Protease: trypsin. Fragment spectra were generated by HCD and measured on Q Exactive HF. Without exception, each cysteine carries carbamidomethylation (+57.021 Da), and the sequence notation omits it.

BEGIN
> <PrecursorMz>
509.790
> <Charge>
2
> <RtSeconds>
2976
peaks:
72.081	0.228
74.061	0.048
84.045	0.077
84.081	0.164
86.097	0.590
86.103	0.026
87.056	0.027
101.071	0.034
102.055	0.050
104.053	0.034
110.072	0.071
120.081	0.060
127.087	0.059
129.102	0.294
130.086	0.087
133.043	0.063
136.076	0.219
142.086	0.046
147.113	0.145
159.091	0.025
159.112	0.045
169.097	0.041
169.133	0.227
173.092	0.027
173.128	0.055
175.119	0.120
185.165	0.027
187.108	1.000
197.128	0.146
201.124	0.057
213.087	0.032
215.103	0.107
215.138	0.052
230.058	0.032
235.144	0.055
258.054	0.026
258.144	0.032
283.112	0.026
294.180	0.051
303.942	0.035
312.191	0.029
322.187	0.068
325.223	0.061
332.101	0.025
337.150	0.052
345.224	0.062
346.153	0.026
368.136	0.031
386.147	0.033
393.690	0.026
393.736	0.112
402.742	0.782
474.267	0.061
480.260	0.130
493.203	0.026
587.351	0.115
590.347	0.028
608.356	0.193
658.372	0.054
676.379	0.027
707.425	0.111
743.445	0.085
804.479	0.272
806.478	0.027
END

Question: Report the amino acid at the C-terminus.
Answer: Lysine, i.e. K.

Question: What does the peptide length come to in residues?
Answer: Peptide length = 8 residues.

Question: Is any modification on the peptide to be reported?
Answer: No, none.

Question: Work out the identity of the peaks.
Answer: 72.081 is immonium V; 84.081 is immonium K-17; 120.081 is immonium F; 129.102 is y1-18; 130.086 is y1-17; 147.113 is y1; 159.091 is immonium W; 169.133 is VP-28 internal; 187.108 is a2; 197.128 is VP internal; 215.103 is b2; 294.180 is y2; 325.223 is PVK internal; 402.742 is y6^2; 480.260 is y3; 590.347 is y4-18; 608.356 is y4; 658.372 is PVKWF internal; 707.425 is y5; 804.479 is y6

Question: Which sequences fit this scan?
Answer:
1) DVPVKWFK | 0.99

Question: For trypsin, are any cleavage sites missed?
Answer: Count: 1. Location: after K5.

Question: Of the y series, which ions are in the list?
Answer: y1, y2, y3, y4, y5 and y6.